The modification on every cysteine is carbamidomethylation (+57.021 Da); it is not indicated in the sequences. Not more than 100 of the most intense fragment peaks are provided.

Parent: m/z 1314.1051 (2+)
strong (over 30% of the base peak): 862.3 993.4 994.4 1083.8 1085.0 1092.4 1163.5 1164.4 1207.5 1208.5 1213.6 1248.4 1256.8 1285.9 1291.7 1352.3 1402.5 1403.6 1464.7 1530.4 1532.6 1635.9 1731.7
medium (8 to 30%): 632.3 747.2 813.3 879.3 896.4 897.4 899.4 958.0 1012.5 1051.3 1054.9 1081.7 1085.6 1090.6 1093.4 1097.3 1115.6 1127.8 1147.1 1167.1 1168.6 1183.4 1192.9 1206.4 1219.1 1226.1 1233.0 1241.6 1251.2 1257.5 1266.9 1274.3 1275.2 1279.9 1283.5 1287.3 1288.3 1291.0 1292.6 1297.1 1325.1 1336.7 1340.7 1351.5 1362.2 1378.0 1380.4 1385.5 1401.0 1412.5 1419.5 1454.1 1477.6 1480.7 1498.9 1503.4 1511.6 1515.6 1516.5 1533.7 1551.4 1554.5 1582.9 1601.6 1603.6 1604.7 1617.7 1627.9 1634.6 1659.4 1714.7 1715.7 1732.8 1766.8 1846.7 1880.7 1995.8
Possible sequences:
* DVKQFYDQALQQAVMDDDANNAK | 99%
Mods: none | Error: -0.5 ppm | Backbone bonds with an ion: 14 of 22 | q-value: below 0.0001 | From protein: CD81 antigen (Cd81, P35762) | Precursor neutral mass: 2626.196 Da
Peak identities: y6 at 632.3, y7 at 747.2, y8 at 862.3, b7-NH3 at 879.3, b7 at 896.4, y9 at 993.4, y10 at 1092.4, y10 isotope at 1093.4, y11 at 1163.5, y11 isotope at 1164.4, y21++ at 1207.5, y22++ at 1256.8, b11 at 1336.7, y13 at 1419.5, b12 at 1464.7, y14 at 1532.6, y14 isotope at 1533.7, y15 at 1603.6, b14-NH3 at 1617.7, y16-NH3 at 1714.7, y16-NH3 isotope at 1715.7, y16 at 1731.7, y16 isotope at 1732.8, y17 at 1846.7, b17 at 1995.8

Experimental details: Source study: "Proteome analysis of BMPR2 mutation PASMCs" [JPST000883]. Biological source: Mus musculus. The sample: material: pulmonary artery smooth muscle cells; treatment: hypoxia. The protease here was trypsin. The experiment used Orbitrap Fusion ETD as its mass spectrometer. Fragment m/z values are accurate only to about 0.5.